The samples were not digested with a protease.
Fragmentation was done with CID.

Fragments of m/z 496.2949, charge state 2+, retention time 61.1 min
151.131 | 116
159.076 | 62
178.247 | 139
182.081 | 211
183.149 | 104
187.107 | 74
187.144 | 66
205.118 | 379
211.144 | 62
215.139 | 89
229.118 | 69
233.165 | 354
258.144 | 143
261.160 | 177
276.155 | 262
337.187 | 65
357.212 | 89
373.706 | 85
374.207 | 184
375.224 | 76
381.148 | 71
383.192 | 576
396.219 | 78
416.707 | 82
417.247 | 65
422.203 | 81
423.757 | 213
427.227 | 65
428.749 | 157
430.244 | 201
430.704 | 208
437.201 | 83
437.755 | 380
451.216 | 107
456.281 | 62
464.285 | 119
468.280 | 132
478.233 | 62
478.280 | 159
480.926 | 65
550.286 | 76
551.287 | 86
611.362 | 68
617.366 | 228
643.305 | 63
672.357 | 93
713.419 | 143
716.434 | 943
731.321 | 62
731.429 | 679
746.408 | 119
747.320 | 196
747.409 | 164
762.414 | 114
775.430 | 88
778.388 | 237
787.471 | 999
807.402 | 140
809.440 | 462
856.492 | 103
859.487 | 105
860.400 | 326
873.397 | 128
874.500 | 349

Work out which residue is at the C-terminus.
Valine [V].

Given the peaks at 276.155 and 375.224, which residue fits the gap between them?
The gap is 99.069, which matches valine (V), residue mass 99.068.

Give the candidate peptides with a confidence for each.
1) FLKDLVASV	confident

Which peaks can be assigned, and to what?
205.118 = y2; 276.155 = y3; 375.224 = y4; 731.429 = y7; 261.160 = b2; 617.366 = b5; 716.434 = b6; 787.471 = b7; 874.500 = b8; 437.755 = b8^2; 187.107 = y2-H2O; 258.144 = y3-H2O; 357.212 = y4-H2O; 713.419 = y7-H2O; 856.492 = b8-H2O; 428.749 = b8-H2O^2; 233.165 = a2; 159.076 = int. AS; 229.118 = int. DL; 456.281 = int. KDLV

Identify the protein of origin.
Dr1-associated corepressor (DRAP1, Q14919), residues 82 to 90.